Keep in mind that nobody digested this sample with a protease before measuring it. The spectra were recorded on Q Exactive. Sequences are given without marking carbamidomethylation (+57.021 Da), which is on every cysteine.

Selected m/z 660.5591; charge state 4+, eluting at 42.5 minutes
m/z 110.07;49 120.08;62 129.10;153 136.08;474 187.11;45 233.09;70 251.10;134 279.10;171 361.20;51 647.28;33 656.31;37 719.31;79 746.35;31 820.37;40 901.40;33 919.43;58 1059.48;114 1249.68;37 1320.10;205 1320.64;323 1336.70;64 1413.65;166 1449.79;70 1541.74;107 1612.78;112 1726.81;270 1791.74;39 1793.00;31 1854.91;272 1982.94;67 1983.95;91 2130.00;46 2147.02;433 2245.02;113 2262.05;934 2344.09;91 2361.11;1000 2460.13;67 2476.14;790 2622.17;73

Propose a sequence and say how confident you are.
* YDVDYEKNAKGSNYWRNRVMM (99%)

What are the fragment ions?
2361.11 → y19
2262.05 → y18
2476.14 → y20
136.08 → imm(Y)
2147.02 → y17
1854.91 → y15
1726.81 → y14
1320.10 → p^2
279.10 → b2
1413.65 → y11
251.10 → a2
2245.02 → y18-NH3
1612.78 → y13
1541.74 → y12
2344.09 → y19-NH3
1983.95 → y16
2130.00 → y17-NH3

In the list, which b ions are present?
b2.

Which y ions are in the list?
y11, y12, y13, y14, y15, y16, y17, y18, y19 and y20.

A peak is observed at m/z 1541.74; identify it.
Peak at m/z 1541.74, assigned y12: the last 12 residues (KGSNYWRNRVMM), charge 1+.

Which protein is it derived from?
Protein disulfide-isomerase A3 (Pdia3, P27773), residues 265 to 285.